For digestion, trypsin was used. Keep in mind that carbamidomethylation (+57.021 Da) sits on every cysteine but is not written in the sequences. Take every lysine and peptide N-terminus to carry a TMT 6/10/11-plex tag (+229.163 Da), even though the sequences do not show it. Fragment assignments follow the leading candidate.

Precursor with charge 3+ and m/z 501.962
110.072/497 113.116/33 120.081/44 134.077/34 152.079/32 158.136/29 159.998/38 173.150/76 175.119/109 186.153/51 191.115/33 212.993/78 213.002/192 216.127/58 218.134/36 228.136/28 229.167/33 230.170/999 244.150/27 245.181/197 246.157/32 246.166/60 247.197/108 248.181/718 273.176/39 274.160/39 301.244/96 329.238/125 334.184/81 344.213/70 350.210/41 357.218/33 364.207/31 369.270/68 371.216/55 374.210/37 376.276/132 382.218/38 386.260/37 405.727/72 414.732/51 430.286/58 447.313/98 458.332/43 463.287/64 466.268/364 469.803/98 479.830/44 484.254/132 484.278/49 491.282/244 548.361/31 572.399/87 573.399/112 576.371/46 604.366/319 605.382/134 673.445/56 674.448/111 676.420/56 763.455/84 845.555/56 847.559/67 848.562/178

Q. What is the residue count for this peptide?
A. The peptide is 10 residues long.

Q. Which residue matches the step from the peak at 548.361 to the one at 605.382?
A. The interval measures 57.021 and matches glycine (G), residue mass 57.021.

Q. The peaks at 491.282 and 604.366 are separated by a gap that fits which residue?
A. It works out to 113.084, which fits leucine or isoleucine (L/I) (residue mass 113.084).

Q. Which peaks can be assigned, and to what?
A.
376.28 y1
447.31 y2
548.36 y3
605.38 y4
676.42 y5
763.46 y6
344.21 b1
491.28 b2
604.37 b3
371.22 b4^2+
414.73 b5^2+
430.29 y2-NH3
405.73 b5-H2O^2+
463.29 a2
576.37 a3
110.07 imm H
120.08 imm F
230.17 tag ion

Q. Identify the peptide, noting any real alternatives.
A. NFLHSAGTAK
Match probability: 0.99

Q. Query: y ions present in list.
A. y1, y2, y3, y4, y5 and y6.

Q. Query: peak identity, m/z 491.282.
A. mz=491.282; ion=b2; description=the first 2 residues (NF), charge 1+

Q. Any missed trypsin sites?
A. No.

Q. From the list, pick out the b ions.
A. b1, b2, b3, b4 and b5.